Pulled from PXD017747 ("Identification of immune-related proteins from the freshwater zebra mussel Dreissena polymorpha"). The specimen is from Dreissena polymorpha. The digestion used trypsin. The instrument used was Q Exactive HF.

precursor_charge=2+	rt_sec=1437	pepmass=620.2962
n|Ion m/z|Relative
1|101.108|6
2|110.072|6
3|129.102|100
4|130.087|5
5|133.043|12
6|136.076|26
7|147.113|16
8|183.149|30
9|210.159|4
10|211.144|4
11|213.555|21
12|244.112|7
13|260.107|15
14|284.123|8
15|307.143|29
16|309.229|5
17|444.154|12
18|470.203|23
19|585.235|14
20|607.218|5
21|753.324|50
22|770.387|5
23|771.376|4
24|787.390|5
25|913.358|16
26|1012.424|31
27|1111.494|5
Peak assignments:
- a1, 101.108
- y1-H2O, 129.102
- y1-NH3, 130.087
- immonium C(cam), 133.043
- immonium Y, 136.076
- y1, 147.113
- b2-H2O, 210.159
- b2-NH3, 211.144
- internal VC[Carbamidomethyl], 260.107
- internal PAD, 284.123
- y2, 307.143
- b3-H2O, 309.229
- internal C[Carbamidomethyl]PAD, 444.154
- y3, 470.203
- y4, 585.235
- internal PADYC[Carbamidomethyl], 607.218
- y6, 753.324
- b7, 770.387
- y7, 913.358
- y8, 1012.424
- y9, 1111.494
Leading candidate: KVVC[Carbamidomethyl]PADYC[Carbamidomethyl]K 99%
Molecular formula: C53H86N14O16S2; Calculated monoisotopic mass: 1238.5788 Da; Intensity explained: 84%; Cleavages seen: 8 of 9; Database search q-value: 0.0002; Stretches of unproven order: P5-A6